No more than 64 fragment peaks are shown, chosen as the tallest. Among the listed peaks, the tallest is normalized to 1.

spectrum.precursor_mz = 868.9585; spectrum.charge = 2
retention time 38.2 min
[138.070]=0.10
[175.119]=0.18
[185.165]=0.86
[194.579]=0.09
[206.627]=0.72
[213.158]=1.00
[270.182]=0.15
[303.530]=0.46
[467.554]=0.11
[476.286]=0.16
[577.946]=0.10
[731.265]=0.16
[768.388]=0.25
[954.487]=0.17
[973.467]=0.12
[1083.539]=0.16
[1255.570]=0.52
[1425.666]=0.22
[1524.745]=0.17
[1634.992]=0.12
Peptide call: LVVGLGDESVYETSIR
P(correct): 99%
Mods: none
Theoretical neutral mass: 1735.8992 Da
Mass error: +1.9 ppm
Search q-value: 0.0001
Source protein: CRISPR system Cmr subunit Cmr6 (cmr6, Q8U1T1)
Residues: 119-134
Species: Pyrococcus furiosus
Neutral mass: 1735.902 Da
Residues whose order the peaks leave open: L1-V2, G4-L5, G6-D7, S9-V10, Y11-E12, T13-I15
Ions assigned:
- y1, 175.119
- y4, 476.286
- y6, 768.388
- y8, 954.487
- y9, 1083.539
- y11, 1255.570
- y13, 1425.666
- y14, 1524.745
- b2, 213.158
- a2, 185.165
- internal VGL, 270.182

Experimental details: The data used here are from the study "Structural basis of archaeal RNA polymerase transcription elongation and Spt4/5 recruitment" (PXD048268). Taxonomy: Pyrococcus furiosus. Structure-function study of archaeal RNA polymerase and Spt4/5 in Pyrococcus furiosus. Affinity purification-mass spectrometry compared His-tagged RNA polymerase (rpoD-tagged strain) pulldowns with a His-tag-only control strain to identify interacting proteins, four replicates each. Protease for the digest: trypsin. Mass spectrometer: Q Exactive HF.